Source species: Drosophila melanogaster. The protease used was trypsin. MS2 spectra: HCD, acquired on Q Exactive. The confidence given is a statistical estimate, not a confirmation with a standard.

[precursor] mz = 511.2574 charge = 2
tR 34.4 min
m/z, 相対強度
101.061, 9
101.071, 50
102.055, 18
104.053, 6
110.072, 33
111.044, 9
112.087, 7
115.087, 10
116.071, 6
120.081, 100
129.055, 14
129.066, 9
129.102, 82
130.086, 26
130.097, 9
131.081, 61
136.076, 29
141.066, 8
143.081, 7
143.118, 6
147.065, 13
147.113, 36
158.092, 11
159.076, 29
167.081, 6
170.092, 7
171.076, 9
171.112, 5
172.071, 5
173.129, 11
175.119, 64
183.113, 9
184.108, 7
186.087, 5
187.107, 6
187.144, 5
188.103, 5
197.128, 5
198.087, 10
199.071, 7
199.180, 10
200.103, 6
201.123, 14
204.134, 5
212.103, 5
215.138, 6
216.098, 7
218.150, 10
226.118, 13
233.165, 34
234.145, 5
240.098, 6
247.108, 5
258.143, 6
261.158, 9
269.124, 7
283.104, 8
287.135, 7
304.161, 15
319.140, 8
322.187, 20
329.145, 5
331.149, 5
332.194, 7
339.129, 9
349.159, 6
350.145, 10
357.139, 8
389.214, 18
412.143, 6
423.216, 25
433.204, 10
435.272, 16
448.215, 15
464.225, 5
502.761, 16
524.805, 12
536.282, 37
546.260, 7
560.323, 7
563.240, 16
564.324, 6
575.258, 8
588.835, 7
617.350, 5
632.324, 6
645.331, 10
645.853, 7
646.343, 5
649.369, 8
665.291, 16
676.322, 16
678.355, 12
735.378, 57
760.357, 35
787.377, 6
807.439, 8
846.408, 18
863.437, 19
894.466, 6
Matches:
1. SAQGNELFR (99%)
PTMs: none; Molecular formula: C43H68N14O15; Precursor mass error: +1.4 ppm; Cleavages seen: 6 of 8; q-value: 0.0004; Measured neutral mass: 1020.500 Da; Stretches of unproven order: S1-A2, N5-E6
Peak assignments:
Imm-Q 101.07
Imm-E 102.06
Imm-R-NH3 112.09
Imm-F 120.08
a2 131.08
b2-H2O 141.07
y1-NH3 158.09
b2 159.08
y1 175.12
b3-H2O 269.12
b3 287.14
y2 322.19
y7-H2O 2+ 423.22
y3 435.27
y5 678.36
y6 735.38
y7-NH3 846.41
y7 863.44